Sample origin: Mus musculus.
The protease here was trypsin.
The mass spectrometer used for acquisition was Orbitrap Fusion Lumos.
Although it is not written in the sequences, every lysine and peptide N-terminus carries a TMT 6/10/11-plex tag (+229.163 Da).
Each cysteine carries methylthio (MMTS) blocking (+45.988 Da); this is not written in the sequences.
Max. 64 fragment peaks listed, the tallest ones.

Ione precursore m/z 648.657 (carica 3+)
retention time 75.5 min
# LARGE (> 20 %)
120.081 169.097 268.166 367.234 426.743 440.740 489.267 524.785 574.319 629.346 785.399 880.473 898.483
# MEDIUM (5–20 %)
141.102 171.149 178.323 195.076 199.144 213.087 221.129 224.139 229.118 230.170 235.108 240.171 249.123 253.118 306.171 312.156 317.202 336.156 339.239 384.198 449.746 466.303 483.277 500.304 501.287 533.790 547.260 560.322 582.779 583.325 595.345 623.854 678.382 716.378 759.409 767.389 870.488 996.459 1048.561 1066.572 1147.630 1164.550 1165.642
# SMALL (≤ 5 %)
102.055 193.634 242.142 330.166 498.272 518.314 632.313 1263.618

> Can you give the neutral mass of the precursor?
Neutral mass = 3 × (m/z − 1.00728) = 1942.949 Da.

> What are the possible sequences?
{"SPSQSS(+79.97)LPAVVVETFS": "95%"}

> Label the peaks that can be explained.
253.118 y2; 317.202 b1; 501.287 b3; 629.346 b4; 716.378 b5; 996.459 b7; 1164.550 b9; 1263.618 b10; 235.108 y2-H2O; 336.156 y3-H2O; 483.277 b3-H2O; 785.399 b6-H3PO4; 898.483 b7-H3PO4; 1066.572 b9-H3PO4; 1165.642 b10-H3PO4; 268.166 int PAV; 312.156 int VET-H2O; 330.166 int VET; 367.234 int PAVV; 466.303 int PAVVV; 595.345 int PAVVVE; 102.055 Imm-E; 120.081 Imm-F; 230.170 whole tag

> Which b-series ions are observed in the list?
b1, b3, b4, b5, b7, b9 and b10.

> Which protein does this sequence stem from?
Bridging integrator 1 (Bin1, A0A3Q4EBK4), residues 301 to 316.

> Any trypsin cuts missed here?
No missed sites.

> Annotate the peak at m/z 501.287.
The ion b3 accounts for m/z 501.287: the first 3 residues (SPS), charge 1+.